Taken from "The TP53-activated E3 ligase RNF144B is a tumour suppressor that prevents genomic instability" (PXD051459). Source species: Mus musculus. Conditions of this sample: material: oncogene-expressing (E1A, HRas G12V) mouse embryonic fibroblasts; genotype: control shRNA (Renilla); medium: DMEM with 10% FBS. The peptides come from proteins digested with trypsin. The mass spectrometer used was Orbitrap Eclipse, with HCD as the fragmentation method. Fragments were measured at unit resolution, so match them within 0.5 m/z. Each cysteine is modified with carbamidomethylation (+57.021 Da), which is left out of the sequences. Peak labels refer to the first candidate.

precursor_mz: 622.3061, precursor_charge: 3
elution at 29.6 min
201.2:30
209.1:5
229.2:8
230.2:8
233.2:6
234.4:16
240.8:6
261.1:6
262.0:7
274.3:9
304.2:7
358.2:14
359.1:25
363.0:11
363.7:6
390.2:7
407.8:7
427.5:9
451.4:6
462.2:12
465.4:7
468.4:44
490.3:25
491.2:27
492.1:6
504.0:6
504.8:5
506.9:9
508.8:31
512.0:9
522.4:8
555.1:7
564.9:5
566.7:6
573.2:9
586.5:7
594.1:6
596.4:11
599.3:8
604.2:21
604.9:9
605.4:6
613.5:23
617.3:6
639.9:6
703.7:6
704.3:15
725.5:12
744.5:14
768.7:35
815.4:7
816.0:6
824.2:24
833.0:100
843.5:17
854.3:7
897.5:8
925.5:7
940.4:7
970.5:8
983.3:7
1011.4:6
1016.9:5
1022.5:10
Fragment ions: 833.0: y14(2+) | 468.4: y4 | 768.7: y13(2+) | 201.2: b2 | 843.5: b7 | 704.3: y12(2+) | 744.5: b6 | 725.5: y6 | 596.4: y5 | 1022.5: y9 | 274.3: y2 | 512.0: y9(2+) | 897.5: y15(2+) | 925.5: y8 | 815.4: a7 | 451.4: y4-17
Best hit: AEEEERVPAEEQPPVR
How sure: 99%
Could also be: none found
PTMs: none
Formula: C78H125N23O30
Theoretical neutral mass: 1863.8963 Da
Bonds covered: 11 of 15
Protein: Activating transcription factor 7-interacting protein 1 (Atf7ip, Q7TT18)
Neutral mass: 1863.896 Da
Order not fixed by the main ion series: E5-R6, A9-E10, V15-R16